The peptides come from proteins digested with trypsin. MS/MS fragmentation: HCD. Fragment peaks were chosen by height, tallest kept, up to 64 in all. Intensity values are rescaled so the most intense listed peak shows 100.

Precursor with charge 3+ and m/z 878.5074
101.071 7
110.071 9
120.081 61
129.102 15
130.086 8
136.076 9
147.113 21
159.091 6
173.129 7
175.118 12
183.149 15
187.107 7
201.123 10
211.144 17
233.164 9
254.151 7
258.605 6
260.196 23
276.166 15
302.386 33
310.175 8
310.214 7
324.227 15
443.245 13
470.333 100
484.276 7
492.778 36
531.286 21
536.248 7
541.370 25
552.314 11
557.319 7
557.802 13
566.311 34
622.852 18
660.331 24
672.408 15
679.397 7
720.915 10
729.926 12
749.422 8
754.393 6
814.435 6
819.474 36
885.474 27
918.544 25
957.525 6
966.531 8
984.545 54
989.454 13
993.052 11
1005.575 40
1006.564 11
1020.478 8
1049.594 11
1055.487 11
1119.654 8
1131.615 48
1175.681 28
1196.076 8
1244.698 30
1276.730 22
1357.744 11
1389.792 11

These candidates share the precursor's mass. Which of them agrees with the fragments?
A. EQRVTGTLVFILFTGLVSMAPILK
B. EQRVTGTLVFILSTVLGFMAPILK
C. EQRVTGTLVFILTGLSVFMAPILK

Option C: EQRVTGTLVFILTGLSVFMAPILK.

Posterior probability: 99%
Peak identities:
101.071	Imm-Q
120.081	Imm-F
129.102	y1-H2O
130.086	y1-NH3
147.113	y1
173.129	int. VT-CO
183.149	int. PI-CO
187.107	int. SV
201.123	int. VT
211.144	int. PI
260.196	y2
324.227	int. PIL
443.245	b8(2+)
470.333	y4
492.778	b9(2+)
541.370	y5
557.802	b10-NH3(2+)
566.311	b10(2+)
622.852	b11(2+)
672.408	y6
679.397	b12(2+)
720.915	b13-H2O(2+)
729.926	b13(2+)
749.422	b14-H2O(2+)
754.393	b7-H2O
819.474	y7
885.474	b8
918.544	y8
966.531	b9-H2O
984.545	b9
1005.575	y9
1006.564	y9 M+1
1131.615	b10
1175.681	y11
1244.698	b11
1276.730	y12